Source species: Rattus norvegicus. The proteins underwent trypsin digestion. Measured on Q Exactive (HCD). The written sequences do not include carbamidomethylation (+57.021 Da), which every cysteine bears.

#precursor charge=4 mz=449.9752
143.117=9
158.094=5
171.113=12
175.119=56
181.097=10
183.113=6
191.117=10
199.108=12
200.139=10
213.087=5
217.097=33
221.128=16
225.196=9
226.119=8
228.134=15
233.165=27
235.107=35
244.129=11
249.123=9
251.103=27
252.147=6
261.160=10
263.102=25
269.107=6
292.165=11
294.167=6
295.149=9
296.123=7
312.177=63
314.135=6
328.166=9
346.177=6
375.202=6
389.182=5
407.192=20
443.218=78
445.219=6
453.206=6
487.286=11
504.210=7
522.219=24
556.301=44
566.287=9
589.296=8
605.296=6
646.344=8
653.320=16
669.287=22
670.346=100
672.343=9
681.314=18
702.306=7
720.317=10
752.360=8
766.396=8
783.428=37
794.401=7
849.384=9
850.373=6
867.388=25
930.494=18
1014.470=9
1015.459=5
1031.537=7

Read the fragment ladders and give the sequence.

The neutral mass of the precursor (m/z 449.9752, 4+) is 1795.872 Da.

y ladder as read from the C-terminus, with water plus a proton (19.018) as the base:
y1 175.119: +156.101 = R
y2 312.177: +137.058 = H
y3 443.218: +131.041 = M
y4 556.301: +113.083 = L/I
y5 670.346: +114.045 = N
y6 783.428: +113.082 = L/I
y7 930.494: +147.066 = F
y8 1031.537: +101.043 = T
The whole peptide (MH+) lies 765.34 above the last y ion, matching a gap, left open

b series | from N-terminus | start H+ (1.007):
b2 263.102: +262.095 = a gap that may be D + F, or M + M (this step gives no order)
b? 669.287: +406.185 = a gap, left open
b? 867.388: +198.101 = a gap that may be P + T (this step gives no order)

b 669.287 plus y 1031.537 differs from the neutral mass plus two protons by 97.06 = P

Sequence with mass gaps: {262.095}{406.185}PTFLNLMHR. Any L could be I.

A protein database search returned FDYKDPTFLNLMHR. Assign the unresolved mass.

Gap 262.095 -> FD (262.095)
Gap 406.185 -> YKD (406.185)
Total: 1795.872 Da calculated, 1795.872 Da from the precursor.

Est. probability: 99%
Fragment ions: 158.094 (y_1-NH3), 171.113 (PT-CO internal), 175.119 (y_1), 181.097 (PT-H2O internal), 199.108 (PT internal), 200.139 (LN-CO internal), 213.087 (DP internal), 221.128 (TF-CO internal), 228.134 (LN internal), 233.165 (FL-CO internal), 235.107 (a_2), 244.129 (KD internal), 249.123 (TF internal), 261.160 (FL internal), 263.102 (b_2), 269.107 (MH internal), 292.165 (YK internal), 294.167 (y_2-H2O), 295.149 (y_2-NH3), 296.123 (DPT-H2O internal), 312.177 (y_2), 314.135 (DPT internal), 328.166 (PTF-H2O internal), 346.177 (PTF internal), 375.202 (FLN internal), 407.192 (DYK internal), 443.218 (y_3), 522.219 (DYKD internal), 556.301 (y_4), 653.320 (y_5-NH3), 669.287 (b_5), 670.346 (y_5), 766.396 (y_6-NH3), 783.428 (y_6), 849.384 (b_7-H2O), 867.388 (b_7), 930.494 (y_7), 1031.537 (y_8)